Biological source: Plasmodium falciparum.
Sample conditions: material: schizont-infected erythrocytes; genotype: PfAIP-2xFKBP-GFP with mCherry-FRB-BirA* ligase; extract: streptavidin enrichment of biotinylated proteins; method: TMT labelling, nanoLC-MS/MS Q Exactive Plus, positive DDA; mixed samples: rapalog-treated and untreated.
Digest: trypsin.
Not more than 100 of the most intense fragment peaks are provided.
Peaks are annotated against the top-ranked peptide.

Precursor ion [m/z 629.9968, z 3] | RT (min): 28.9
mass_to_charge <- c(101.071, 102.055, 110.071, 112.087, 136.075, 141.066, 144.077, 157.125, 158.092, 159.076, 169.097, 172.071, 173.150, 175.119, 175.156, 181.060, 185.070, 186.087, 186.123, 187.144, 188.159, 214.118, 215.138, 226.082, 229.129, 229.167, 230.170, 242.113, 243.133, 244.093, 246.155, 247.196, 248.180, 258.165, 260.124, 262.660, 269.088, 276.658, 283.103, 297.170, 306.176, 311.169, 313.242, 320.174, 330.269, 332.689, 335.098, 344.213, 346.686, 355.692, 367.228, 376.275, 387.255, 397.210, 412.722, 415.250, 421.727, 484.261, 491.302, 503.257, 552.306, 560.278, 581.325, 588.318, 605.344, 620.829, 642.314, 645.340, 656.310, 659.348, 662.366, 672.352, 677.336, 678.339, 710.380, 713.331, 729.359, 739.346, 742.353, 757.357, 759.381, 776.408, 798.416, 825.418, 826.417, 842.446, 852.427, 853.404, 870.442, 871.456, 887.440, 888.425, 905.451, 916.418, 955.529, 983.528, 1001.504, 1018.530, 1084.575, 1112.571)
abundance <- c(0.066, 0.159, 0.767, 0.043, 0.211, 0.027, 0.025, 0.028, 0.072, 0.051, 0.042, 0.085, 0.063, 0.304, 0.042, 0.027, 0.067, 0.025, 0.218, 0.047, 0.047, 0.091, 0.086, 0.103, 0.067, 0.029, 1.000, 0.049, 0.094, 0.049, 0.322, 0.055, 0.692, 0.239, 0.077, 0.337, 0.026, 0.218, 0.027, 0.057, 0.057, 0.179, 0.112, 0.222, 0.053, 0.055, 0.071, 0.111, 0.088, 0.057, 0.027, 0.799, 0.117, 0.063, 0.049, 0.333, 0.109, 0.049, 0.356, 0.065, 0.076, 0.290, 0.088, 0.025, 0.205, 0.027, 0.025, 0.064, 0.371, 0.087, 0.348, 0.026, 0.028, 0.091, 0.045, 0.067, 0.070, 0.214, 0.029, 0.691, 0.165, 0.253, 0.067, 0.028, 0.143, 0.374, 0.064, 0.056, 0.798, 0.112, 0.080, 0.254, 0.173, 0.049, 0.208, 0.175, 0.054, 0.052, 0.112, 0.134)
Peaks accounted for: {"376.275": "y1", "491.302": "y2", "246.155": "y2 2+", "605.344": "y3", "662.366": "y4", "776.408": "y5", "905.451": "y6", "1018.530": "y7", "214.118": "b2", "484.261": "b4", "656.310": "b6", "757.357": "b7", "870.442": "b8", "983.528": "b9", "1112.571": "b10", "642.314": "b12 2+", "588.318": "y3-NH3", "645.340": "y4-NH3", "759.381": "y5-NH3", "887.440": "y6-H2O", "888.425": "y6-NH3", "1001.504": "y7-NH3", "739.346": "b7-H2O", "852.427": "b8-H2O", "186.123": "a2", "729.359": "a7", "842.446": "a8", "955.529": "a9", "1084.575": "a10", "102.055": "immonium E", "112.087": "immonium R-NH3", "230.170": "tag ion"}
Best hit: NVNRGDTIIENGNDK(+229.16) (prob. 99%)
Modified residues: a TMT 6/10/11-plex tag on K15; Molecular formula: C74[13C]4H131N24[15N]O29; Calculated monoisotopic mass: 1886.9649 Da; Share of listed intensity explained: 52%; Backbone bonds with an ion: 11 of 14; Organism: Plasmodium falciparum; Neutral mass: 1886.969 Da; Order not fixed by the main ion series: N1-V2, N3-R4, G5-D6